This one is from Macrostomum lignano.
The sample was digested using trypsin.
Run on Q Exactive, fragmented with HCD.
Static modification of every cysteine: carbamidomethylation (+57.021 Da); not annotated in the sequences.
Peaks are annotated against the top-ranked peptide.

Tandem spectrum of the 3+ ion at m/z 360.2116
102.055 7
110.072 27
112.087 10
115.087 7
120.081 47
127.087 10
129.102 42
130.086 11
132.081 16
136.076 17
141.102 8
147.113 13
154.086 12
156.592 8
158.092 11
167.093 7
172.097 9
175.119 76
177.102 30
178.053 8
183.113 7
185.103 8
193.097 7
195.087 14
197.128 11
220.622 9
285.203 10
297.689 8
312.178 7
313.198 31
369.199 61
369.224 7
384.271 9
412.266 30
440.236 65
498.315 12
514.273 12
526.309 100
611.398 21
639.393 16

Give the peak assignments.
175.12,y1
312.18,y2
156.59,y2(2+)
440.24,y3
220.62,y3(2+)
526.31,b4
639.39,b5
158.09,y1-17
498.32,a4
611.40,a5
110.07,imm. H
112.09,imm. R-17

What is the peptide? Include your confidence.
{"QRQLLQHR": "fairly confident, 85%", "something else": "doubtful, 15%"}

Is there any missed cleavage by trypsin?
1, C-terminal to R2.